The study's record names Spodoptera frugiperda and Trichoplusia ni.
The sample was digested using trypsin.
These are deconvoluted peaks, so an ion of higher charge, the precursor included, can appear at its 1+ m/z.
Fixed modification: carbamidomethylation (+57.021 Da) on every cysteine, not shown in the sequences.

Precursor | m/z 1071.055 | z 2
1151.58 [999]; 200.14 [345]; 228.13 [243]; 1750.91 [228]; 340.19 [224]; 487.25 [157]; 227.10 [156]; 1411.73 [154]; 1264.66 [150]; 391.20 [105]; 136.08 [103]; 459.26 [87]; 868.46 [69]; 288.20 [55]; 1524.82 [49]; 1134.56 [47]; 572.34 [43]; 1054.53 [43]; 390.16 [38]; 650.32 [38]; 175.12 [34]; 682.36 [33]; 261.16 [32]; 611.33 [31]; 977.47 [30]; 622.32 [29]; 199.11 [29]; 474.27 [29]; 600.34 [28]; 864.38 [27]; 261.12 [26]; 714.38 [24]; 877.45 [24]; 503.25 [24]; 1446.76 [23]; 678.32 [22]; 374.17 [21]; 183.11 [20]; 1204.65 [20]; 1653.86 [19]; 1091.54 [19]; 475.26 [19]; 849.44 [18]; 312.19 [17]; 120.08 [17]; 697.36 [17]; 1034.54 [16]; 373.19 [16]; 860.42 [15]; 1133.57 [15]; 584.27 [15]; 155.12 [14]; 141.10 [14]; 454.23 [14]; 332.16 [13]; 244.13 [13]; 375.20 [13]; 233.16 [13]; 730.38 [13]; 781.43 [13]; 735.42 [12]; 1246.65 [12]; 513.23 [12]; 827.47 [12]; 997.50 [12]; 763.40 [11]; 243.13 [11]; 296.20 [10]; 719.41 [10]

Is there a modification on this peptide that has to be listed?
None to report.

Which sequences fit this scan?
NIYPELFIPGESVAHGEIR
How sure: 99%

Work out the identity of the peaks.
y1	175.12
y2	288.20
y4	474.27
y5	611.33
y6	682.36
y7	781.43
y8	868.46
y9	997.50
y10	1054.53
y11	1151.58
y12	1264.66
y13	1411.73
y14	1524.82
y15	1653.86
y16	1750.91
b2	228.13
b3	391.20
b6	730.38
b7	877.45
y11-H2O	1133.57
y11-NH3	1134.56
y12-H2O	1246.65
b3-H2O	373.19
b3-NH3	374.17
b7-NH3	860.42
a2	200.14
a7	849.44
internal PE-CO	199.11
internal PE	227.10
internal LF-CO	233.16
internal EL	243.13
internal YP	261.12
internal LF	261.16
internal PEL	340.19
internal YPE	390.16
internal PELF	487.25
internal IYPE	503.25
internal PELFI	600.34
Imm-F	120.08
Imm-Y	136.08

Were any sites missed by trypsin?
No site was missed.

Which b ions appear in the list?
b2, b3, b6 and b7.